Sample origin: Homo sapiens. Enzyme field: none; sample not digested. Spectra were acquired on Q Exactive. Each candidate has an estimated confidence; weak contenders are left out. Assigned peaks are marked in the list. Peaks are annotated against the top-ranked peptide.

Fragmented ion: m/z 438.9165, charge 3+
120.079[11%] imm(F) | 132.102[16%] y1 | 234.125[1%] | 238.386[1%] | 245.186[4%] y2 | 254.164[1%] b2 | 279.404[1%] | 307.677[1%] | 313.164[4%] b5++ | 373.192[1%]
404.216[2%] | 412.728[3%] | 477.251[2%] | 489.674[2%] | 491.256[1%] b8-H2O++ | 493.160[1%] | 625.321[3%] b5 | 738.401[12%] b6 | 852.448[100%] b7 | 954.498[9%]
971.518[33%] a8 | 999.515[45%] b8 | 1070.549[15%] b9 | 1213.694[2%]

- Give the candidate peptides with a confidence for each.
  RPSHFLNFALL
How sure: near certain, 99%

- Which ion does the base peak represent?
  Peak at m/z 852.448, assigned b7: the first 7 residues (RPSHFLN), charge 1+.

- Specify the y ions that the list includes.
  y1 and y2.